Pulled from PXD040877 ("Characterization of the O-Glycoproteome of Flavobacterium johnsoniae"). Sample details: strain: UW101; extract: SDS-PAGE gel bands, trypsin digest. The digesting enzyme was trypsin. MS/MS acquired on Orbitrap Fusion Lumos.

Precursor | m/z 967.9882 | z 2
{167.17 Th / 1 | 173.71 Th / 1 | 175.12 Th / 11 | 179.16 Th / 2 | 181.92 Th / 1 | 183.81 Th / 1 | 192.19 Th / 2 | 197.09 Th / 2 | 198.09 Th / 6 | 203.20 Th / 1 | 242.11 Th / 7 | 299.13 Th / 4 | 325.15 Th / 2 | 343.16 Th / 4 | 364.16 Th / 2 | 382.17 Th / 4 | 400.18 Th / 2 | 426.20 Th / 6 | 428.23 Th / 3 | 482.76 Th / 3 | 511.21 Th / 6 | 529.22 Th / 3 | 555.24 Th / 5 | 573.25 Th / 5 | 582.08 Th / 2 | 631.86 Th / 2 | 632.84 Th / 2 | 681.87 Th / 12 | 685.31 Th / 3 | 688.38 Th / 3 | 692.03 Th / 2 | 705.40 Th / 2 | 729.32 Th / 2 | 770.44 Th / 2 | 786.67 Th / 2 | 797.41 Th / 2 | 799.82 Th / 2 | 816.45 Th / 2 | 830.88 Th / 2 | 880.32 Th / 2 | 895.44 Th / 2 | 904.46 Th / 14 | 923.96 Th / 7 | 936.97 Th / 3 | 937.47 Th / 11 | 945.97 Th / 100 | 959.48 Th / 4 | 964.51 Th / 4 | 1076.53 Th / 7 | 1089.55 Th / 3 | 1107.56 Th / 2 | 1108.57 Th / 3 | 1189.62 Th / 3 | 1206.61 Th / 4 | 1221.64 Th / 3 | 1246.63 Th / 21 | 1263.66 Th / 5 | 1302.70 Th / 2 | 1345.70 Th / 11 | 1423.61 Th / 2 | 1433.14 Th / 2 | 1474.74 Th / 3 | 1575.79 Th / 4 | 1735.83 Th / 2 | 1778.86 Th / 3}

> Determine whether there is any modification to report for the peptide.
Yes. Present: an acetaldehyde adduct on the N-terminus.

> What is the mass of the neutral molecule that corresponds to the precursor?
1933.962 Da, where the mass equals 2 times (m/z − 1.00728).

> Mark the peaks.
175.12 y1; 964.51 y7; 1263.66 y10; 681.87 y11²⁺; 904.46 y15²⁺; 242.11 b2; 343.16 b3; 573.25 b5; 428.23 y3-NH3; 688.38 y5-NH3; 816.45 y6-NH3; 1076.53 y8-NH3; 1189.62 y9-NH3; 1246.63 y10-NH3; 1345.70 y11-NH3; 1474.74 y12-NH3; 1575.79 y13-NH3; 895.44 y15-H2O²⁺; 325.15 b3-H2O; 426.20 b4-H2O; 555.24 b5-H2O

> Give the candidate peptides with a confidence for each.
[Delta:H(2)C(2)]-TNTTEVGLEMQFLNRR (confidence 90%)